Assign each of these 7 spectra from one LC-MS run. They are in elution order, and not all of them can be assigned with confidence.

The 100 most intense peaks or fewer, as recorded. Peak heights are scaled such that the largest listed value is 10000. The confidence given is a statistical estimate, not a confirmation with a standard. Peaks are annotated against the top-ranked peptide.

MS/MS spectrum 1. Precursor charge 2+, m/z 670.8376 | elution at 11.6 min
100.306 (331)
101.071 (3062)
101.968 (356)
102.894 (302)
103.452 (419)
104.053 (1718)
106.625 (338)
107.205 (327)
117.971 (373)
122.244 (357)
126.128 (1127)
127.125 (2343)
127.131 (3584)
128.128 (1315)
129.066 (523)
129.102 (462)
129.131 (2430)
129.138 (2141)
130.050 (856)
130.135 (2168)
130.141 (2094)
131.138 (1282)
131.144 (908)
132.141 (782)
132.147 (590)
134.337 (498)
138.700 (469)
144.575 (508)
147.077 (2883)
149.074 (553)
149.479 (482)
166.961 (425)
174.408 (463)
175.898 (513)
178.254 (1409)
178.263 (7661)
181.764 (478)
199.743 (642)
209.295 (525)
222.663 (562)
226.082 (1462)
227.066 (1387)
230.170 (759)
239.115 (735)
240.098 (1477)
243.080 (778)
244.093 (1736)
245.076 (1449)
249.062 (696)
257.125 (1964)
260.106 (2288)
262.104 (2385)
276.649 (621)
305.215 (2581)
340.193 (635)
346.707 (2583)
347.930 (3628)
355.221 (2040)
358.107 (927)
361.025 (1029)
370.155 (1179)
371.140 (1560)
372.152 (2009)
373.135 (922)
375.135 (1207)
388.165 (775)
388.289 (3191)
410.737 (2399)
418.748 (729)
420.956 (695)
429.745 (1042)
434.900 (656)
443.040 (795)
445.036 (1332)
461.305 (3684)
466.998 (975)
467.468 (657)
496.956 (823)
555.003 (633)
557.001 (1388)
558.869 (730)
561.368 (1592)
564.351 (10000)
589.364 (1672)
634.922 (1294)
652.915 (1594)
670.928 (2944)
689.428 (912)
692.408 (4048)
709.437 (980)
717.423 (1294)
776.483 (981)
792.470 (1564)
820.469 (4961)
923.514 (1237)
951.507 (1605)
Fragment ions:
  147.077 y1 +Q
  262.104 y2 +D
  564.351 b2 +MK[TMTpro]
  692.408 b3 +Q
  820.469 b4 +Q
  410.737 b4^2+
  951.507 b5 +M
  129.066 y1-H2O
  244.093 y2-H2O
  245.076 y2-NH3
  372.152 y3-H2O
  373.135 y3-NH3
  792.470 a4
  923.514 a5
  375.135 int. MQD
  388.165 int. QQM
  689.428 int. K[TMTpro]QQ
  101.071 imm Q
  104.053 imm M
  305.215 intact tag
  126.128 reporter ion
  127.125 reporter ion
  127.131 reporter ion
  128.128 reporter ion
  129.131 reporter ion
  129.138 reporter ion
  130.135 reporter ion
  130.141 reporter ion
  131.138 reporter ion
  131.144 reporter ion
  132.141 reporter ion
  132.147 reporter ion
Candidates, best first:
#1 MK[TMTpro]QQMQDQ | 0.99
Elemental formula: C48[13C]7H94N14[15N]2O18S2
Monoisotopic mass: 1339.6549 Da
Precursor mass error: +4.3 ppm
Matched intensity: 48%
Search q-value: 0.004

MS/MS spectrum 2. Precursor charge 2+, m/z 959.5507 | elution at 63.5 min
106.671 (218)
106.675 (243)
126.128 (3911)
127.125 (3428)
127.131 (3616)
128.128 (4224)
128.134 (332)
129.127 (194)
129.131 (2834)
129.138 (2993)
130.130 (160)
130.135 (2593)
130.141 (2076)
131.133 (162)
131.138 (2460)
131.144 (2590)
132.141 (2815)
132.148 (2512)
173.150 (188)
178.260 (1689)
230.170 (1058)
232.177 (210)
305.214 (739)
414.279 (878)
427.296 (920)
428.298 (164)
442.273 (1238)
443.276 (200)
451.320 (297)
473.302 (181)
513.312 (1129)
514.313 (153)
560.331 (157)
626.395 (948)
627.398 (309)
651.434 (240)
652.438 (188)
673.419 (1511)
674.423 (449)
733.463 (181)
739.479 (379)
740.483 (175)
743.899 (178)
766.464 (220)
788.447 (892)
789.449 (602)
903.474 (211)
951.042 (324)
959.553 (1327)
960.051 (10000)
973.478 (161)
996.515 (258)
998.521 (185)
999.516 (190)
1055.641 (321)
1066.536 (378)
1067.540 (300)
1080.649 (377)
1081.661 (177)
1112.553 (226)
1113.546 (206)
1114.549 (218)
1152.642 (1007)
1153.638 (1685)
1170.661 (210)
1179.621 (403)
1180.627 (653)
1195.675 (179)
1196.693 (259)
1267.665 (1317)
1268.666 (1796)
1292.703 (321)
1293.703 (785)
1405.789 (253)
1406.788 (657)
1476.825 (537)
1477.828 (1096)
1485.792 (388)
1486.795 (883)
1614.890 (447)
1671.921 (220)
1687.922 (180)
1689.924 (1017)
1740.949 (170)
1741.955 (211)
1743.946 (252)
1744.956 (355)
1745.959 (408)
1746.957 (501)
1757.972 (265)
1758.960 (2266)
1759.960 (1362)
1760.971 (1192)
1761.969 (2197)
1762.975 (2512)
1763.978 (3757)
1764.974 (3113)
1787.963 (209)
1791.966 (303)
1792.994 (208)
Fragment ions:
  451.320 y1 +K[TMTpro]
  651.434 y3 +LS
  766.464 y4 +D
  903.474 y5 +D[Cation:Na]
  1066.536 y6 +Y
  1179.621 y7 +I
  1292.703 y8 +I
  1405.789 y9 +L
  1476.825 y10 +A
  442.273 b1 +[TMTpro]-H
  513.312 b2 +A
  626.395 b3 +L
  739.479 b4 +I
  1152.642 b7 +IYD[Cation:Na]
  1267.665 b8 +D
  414.279 a1
  951.042 prec-NH3^2+
  959.553 prec^2+
  305.214 intact tag
  126.128 reporter ion
  127.125 reporter ion
  127.131 reporter ion
  128.128 reporter ion
  128.134 reporter ion
  129.127 reporter ion
  129.131 reporter ion
  129.138 reporter ion
  130.130 reporter ion
  130.135 reporter ion
  130.141 reporter ion
  131.133 reporter ion
  131.138 reporter ion
  131.144 reporter ion
  132.141 reporter ion
  132.148 reporter ion
  443.276 b1 isotope
  514.313 b2 isotope
  627.398 b3 isotope
  652.438 y3 isotope
  740.483 b4 isotope
  1067.540 y6 isotope
  1268.666 b8 isotope
Candidates, best first:
#1 [TMTpro]-HALIIYDDLSK[TMTpro] plus a sodium ion in place of a proton (+21.982 Da), site not determined | 0.90

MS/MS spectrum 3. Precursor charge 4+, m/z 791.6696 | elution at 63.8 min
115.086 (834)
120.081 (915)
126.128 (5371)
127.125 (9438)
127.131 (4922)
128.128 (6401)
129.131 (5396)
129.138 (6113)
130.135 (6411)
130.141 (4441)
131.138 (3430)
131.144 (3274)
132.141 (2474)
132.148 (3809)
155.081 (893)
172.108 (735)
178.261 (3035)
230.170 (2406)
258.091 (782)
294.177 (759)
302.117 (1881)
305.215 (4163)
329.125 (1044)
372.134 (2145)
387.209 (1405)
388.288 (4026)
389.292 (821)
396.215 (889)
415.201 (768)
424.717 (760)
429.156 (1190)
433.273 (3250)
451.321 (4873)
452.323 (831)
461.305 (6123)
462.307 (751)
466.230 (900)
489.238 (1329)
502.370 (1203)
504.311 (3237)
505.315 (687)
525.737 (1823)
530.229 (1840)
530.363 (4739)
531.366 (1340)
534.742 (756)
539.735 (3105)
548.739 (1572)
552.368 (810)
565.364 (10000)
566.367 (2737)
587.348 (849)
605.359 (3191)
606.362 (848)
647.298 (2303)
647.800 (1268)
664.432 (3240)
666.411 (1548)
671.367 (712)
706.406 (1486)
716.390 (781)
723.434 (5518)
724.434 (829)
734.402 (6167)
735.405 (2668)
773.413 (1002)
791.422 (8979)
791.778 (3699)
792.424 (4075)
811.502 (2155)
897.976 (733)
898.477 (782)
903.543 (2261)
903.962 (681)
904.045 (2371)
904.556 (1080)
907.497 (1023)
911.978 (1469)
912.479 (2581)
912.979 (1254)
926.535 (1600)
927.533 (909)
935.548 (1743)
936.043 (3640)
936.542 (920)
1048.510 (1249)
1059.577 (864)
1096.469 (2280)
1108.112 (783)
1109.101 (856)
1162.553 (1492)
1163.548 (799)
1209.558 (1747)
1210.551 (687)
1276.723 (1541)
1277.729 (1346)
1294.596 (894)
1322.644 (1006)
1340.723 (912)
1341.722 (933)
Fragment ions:
  451.321 y1 +K[TMTpro]
  565.364 y2 +N
  664.432 y3 +V
  811.502 y4 +F
  926.535 y5 +D
  1340.723 y9
  935.548 y11^2+ +PK[TMTpro]
  433.273 b1 +[TMTpro]-Q
  504.311 b2 +A
  605.359 b3 +T
  734.402 b4 +E
  1048.510 b7 +GPC[Carbamidomethyl]
  1162.553 b8 +N
  911.978 b11^2+ +MPK[TMTpro]
  587.348 b3-H2O
  716.390 b4-H2O
  773.413 b5-H2O
  706.406 a4
  791.422 prec^4+
  302.117 int. P[Oxidation]GM
  372.134 int. PC[Carbamidomethyl]N
  415.201 int. P[Oxidation]GML
  429.156 int. GPC[Carbamidomethyl]N
  530.229 int. P[Oxidation]GMLD
  120.081 imm F
  305.215 intact tag
  126.128 reporter ion
  127.125 reporter ion
  127.131 reporter ion
  128.128 reporter ion
  129.131 reporter ion
  129.138 reporter ion
  130.135 reporter ion
  130.141 reporter ion
  131.138 reporter ion
  131.144 reporter ion
  132.141 reporter ion
  132.148 reporter ion
  452.323 y1 isotope
  505.315 b2 isotope
  566.367 y2 isotope
  606.362 b3 isotope
  735.405 b4 isotope
  912.479 b11^2+ isotope
  912.979 b11^2+ 2nd isotope
  927.533 y5 isotope
  936.043 y11^2+ isotope
  936.542 y11^2+ 2nd isotope
  1163.548 b8 isotope
  1341.722 y9 isotope
Candidates, best first:
#1 [TMTpro]-QATEGPC[Carbamidomethyl]NMPK[TMTpro]P[Oxidation]GMLDFVNK[TMTpro] picked at isotope +1 | 0.55
#2 [TMTpro]-QATEGPC[Carbamidomethyl]NMPK[TMTpro]PGM[Oxidation]LDFVNK[TMTpro] picked at isotope +1 | 0.40
Same sequence; the site is what is uncertain.

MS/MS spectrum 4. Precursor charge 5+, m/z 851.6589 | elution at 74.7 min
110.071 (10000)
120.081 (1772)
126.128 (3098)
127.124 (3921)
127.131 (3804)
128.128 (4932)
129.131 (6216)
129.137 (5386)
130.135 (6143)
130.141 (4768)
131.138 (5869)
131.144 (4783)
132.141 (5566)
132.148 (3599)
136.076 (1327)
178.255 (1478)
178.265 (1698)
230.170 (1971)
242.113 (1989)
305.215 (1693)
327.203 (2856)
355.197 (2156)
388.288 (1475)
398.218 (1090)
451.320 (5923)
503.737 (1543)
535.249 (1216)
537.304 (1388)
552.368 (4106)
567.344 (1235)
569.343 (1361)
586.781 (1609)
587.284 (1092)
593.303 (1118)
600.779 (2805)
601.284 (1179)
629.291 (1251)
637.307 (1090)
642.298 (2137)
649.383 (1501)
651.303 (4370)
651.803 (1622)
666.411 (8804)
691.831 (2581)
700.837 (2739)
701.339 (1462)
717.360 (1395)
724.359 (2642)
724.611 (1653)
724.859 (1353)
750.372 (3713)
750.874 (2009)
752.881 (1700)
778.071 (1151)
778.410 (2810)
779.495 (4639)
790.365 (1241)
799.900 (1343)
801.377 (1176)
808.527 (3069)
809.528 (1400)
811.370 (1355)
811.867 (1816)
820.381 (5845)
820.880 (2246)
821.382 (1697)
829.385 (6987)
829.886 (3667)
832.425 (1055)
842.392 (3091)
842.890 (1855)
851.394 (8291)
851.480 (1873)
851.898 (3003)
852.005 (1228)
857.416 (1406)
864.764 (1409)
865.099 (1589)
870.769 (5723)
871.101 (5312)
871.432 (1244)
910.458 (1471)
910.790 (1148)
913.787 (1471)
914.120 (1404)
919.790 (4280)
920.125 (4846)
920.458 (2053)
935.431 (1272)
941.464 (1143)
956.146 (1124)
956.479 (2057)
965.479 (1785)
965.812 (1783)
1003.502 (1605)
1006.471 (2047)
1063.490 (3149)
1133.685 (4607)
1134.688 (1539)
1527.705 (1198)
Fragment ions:
  451.320 y1 +K[TMTpro]
  552.368 y2 +T
  666.411 y3 +N
  779.495 y4 +I
  1133.685 y8
  567.344 y8^2+
  593.303 b2 +[TMTpro]-C[Carbamidomethyl]Q
  935.431 b6
  1006.471 b7 +A
  1063.490 b8 +G
  600.779 b9^2+ +H
  651.303 b10^2+ +T
  700.837 b11^2+ +V
  750.372 b12^2+ +V
  799.900 b13^2+ +V
  857.416 b14^2+ +D
  778.071 b17^3+ +GK[TMTpro]E
  832.425 b18^3+ +Y
  870.769 b19^3+ +D
  919.790 b20^3+ +F
  965.479 b21^3+ +H
  649.383 y3-NH3
  642.298 b10-H2O^2+
  691.831 b11-H2O^2+
  242.113 int. PSG
  355.197 int. LPSG
  398.218 int. FHL
  110.071 imm H
  120.081 imm F
  136.076 imm Y
  305.215 intact tag
  126.128 reporter ion
  127.124 reporter ion
  127.131 reporter ion
  128.128 reporter ion
  129.131 reporter ion
  129.137 reporter ion
  130.135 reporter ion
  130.141 reporter ion
  131.138 reporter ion
  131.144 reporter ion
  132.141 reporter ion
  132.148 reporter ion
  601.284 b9^2+ isotope
  651.803 b10^2+ isotope
  701.339 b11^2+ isotope
  750.874 b12^2+ isotope
  778.410 b17^3+ isotope
  871.101 b19^3+ isotope
  871.432 b19^3+ 2nd isotope
  920.125 b20^3+ isotope
  920.458 b20^3+ 2nd isotope
  965.812 b21^3+ isotope
  1134.688 y8 isotope
Candidates, best first:
#1 [TMTpro]-C[Carbamidomethyl]QGGNNAGHTVVVDGK[TMTpro]EYDFHLLPSGIINTK[TMTpro] picked at isotope +1 | 0.99
Elemental formula: C169[13C]21H301N45[15N]6O56S
Monoisotopic mass: 4252.2521 Da
Matched intensity: 65%
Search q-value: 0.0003

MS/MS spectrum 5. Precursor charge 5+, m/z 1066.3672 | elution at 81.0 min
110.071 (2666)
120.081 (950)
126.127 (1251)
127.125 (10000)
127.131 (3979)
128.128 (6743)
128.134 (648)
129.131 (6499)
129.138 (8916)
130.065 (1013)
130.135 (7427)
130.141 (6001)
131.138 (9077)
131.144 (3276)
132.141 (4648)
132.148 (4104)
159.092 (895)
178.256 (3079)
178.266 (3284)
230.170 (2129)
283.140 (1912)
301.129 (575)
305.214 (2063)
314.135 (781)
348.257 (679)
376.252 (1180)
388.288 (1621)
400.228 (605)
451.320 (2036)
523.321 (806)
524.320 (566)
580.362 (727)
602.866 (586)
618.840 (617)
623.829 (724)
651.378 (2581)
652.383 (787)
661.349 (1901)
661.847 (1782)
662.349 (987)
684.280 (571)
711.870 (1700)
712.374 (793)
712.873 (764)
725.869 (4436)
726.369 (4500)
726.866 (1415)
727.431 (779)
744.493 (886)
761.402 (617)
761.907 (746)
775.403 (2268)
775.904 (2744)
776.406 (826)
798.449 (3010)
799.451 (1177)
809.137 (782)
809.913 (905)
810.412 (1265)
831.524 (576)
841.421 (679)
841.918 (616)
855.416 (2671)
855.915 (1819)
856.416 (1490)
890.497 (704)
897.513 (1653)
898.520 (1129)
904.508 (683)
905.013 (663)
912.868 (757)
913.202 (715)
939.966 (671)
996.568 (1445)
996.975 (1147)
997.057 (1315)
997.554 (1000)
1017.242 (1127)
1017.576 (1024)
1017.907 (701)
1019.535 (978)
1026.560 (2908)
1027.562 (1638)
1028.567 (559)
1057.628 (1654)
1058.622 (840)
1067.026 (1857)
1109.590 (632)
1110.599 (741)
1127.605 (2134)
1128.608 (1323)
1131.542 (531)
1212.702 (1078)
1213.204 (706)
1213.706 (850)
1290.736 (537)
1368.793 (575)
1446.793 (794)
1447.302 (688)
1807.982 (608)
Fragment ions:
  451.320 y1 +K[TMTpro]
  580.362 y2 +E
  727.431 y3 +F
  890.497 y4 +Y
  1019.535 y5 +E
  904.508 y10^2+
  1212.702 y13^2+ +K[TMTpro]PS
  376.252 b1 +[TMTpro]-A
  523.321 b2 +F
  651.378 b3 +Q
  798.449 b4 +F
  897.513 b5 +V
  1026.560 b6 +E
  1127.605 b7 +T
  661.349 b9^2+ +HG
  725.869 b10^2+ +E
  775.403 b11^2+ +V
  855.416 b12^2+ +C[Carbamidomethyl]
  996.975 b15^2+ +PAN[Deamidated]
  1109.590 b7-H2O
  623.829 b8-H2O^2+
  1131.542 b17-H2O^2+
  348.257 a1
  314.135 int. PES
  744.493 int. PTIK[TMTpro]
  110.071 imm H
  120.081 imm F
  159.092 imm W
  305.214 intact tag
  126.127 reporter ion
  127.125 reporter ion
  127.131 reporter ion
  128.128 reporter ion
  128.134 reporter ion
  129.131 reporter ion
  129.138 reporter ion
  130.135 reporter ion
  130.141 reporter ion
  131.138 reporter ion
  131.144 reporter ion
  132.141 reporter ion
  132.148 reporter ion
  524.320 b2 isotope
  652.383 b3 isotope
  661.847 b9^2+ isotope
  662.349 b9^2+ 2nd isotope
  726.369 b10^2+ isotope
  726.866 b10^2+ 2nd isotope
  775.904 b11^2+ isotope
  776.406 b11^2+ 2nd isotope
  799.451 b4 isotope
  855.915 b12^2+ isotope
  856.416 b12^2+ 2nd isotope
  898.520 b5 isotope
  905.013 y10^2+ isotope
  1027.562 b6 isotope
  1028.567 b6 2nd isotope
  1110.599 b7-H2O isotope
  1128.608 b7 isotope
  1213.204 y13^2+ isotope
  1213.706 y13^2+ 2nd isotope
Candidates, best first:
#1 [TMTpro]-AFQFVETHGEVC[Carbamidomethyl]PAN[Deamidated]WTPESPTIK[TMTpro]PSPTASK[TMTpro]EYFEK[TMTpro] | 0.50
#2 [TMTpro]-AFQFVETHGEVC[Carbamidomethyl]PANWTPESPTIK[TMTpro]PSPTASK[TMTpro]EYFEK[TMTpro] picked at isotope +1 | 0.40
Either deamidation, or the instrument picked a heavier isotope.

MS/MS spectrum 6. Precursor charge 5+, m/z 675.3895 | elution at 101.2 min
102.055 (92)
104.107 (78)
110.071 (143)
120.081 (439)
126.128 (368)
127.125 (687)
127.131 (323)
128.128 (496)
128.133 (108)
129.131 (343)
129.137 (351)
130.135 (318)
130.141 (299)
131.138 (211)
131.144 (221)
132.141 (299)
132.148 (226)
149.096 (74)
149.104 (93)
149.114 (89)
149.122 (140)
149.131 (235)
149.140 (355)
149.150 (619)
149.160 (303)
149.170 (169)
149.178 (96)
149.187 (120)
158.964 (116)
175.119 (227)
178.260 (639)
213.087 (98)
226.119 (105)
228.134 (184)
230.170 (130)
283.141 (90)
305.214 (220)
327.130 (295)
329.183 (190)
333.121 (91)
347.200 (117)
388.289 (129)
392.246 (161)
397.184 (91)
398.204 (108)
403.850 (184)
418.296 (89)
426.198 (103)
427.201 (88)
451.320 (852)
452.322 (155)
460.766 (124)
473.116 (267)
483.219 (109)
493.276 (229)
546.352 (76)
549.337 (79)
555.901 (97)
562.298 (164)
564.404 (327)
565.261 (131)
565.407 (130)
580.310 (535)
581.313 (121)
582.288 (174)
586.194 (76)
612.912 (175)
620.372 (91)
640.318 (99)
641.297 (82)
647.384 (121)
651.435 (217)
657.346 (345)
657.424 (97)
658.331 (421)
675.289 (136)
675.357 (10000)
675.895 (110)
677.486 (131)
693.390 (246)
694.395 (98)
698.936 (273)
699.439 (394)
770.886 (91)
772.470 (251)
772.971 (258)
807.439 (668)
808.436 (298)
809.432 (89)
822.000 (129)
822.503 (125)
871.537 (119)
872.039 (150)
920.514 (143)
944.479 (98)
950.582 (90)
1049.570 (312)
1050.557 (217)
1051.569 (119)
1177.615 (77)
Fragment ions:
  451.320 y1 +K[TMTpro]
  564.404 y2 +I
  677.486 y3 +L
  612.912 y5^2+ +DK[TMTpro]
  698.936 y7^2+ +GN[Deamidated]
  772.470 y8^2+ +F
  822.000 y9^2+ +V
  871.537 y10^2+ +V
  493.276 b2 +[TMTpro]-GM
  580.310 b3 +S
  693.390 b4 +L
  807.439 b5 +N
  920.514 b6 +L
  1049.570 b7 +E
  562.298 b3-H2O
  327.130 int. PDN
  426.198 int. PDNV
  483.219 int. PDNVG
  582.288 int. PDNVGV
  102.055 imm E
  120.081 imm F
  305.214 intact tag
  126.128 reporter ion
  127.125 reporter ion
  127.131 reporter ion
  128.128 reporter ion
  128.133 reporter ion
  129.131 reporter ion
  129.137 reporter ion
  130.135 reporter ion
  130.141 reporter ion
  131.138 reporter ion
  131.144 reporter ion
  132.141 reporter ion
  132.148 reporter ion
  452.322 y1 isotope
  565.407 y2 isotope
  581.313 b3 isotope
  694.395 b4 isotope
  699.439 y7^2+ isotope
  772.971 y8^2+ isotope
  808.436 b5 isotope
  809.432 b5 2nd isotope
  822.503 y9^2+ isotope
  872.039 y10^2+ isotope
Candidates, best first:
#1 [TMTpro]-GMSLNLEPDNVGVVVFGN[Deamidated]DK[TMTpro]LIK[TMTpro] picked at isotope +1 | 0.90
Elemental formula: C133[13C]21H254N30[15N]6O44S
Monoisotopic mass: 3370.8992 Da
Matched intensity: 39%

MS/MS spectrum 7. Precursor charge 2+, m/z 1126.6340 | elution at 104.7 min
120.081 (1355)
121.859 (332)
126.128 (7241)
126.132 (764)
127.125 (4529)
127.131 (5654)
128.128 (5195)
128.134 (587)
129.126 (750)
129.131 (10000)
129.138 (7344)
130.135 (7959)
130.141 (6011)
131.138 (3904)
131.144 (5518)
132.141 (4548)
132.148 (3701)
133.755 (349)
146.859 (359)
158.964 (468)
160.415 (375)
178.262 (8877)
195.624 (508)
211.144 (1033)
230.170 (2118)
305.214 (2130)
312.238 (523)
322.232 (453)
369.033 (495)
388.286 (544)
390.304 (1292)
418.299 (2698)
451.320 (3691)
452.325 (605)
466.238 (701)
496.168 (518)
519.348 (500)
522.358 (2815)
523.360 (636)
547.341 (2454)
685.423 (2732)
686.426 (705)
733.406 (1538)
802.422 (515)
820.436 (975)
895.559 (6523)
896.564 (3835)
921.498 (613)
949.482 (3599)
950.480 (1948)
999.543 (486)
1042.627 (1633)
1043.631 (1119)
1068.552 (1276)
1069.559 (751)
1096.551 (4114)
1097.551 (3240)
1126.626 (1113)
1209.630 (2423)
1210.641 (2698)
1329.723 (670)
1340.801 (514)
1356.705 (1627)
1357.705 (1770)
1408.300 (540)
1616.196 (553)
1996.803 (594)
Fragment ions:
  451.320 y1 +K[TMTpro]
  522.358 y2 +A
  685.423 y3 +Y
  895.559 y5 +PL
  1042.627 y6 +F
  418.299 b1 +[TMTpro]-L
  547.341 b2 +E
  733.406 b4 +GE
  820.436 b5 +S
  949.482 b6 +E
  1096.551 b7 +F
  1209.630 b8 +L
  1356.705 b9 +F
  802.422 b5-H2O
  390.304 a1
  519.348 a2
  1068.552 a7
  211.144 int. PL
  120.081 imm F
  305.214 intact tag
  126.128 reporter ion
  126.132 reporter ion
  127.125 reporter ion
  127.131 reporter ion
  128.128 reporter ion
  128.134 reporter ion
  129.126 reporter ion
  129.131 reporter ion
  129.138 reporter ion
  130.135 reporter ion
  130.141 reporter ion
  131.138 reporter ion
  131.144 reporter ion
  132.141 reporter ion
  132.148 reporter ion
  452.325 y1 isotope
  523.360 y2 isotope
  686.426 y3 isotope
  896.564 y5 isotope
  950.480 b6 isotope
  1043.631 y6 isotope
  1069.559 a7 isotope
  1097.551 b7 isotope
  1210.641 b8 isotope
  1357.705 b9 isotope
Candidates, best first:
#1 [TMTpro]-LEGESEFLFPLYAK[TMTpro] picked at isotope +1 | 0.99
Elemental formula: C95[13C]14H165N17[15N]4O29
Monoisotopic mass: 2250.2433 Da
Matched intensity: 86%
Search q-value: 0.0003

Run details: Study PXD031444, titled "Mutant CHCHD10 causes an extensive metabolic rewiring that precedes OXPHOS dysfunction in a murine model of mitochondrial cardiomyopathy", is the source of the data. Taxon: Mus musculus. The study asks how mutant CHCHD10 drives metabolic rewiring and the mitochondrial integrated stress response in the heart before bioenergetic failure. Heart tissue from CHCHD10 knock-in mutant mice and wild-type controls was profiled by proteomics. The sample: material: heart. Proteins were proteolysed with trypsin. MS/MS on Orbitrap Fusion Lumos, fragmentation by HCD.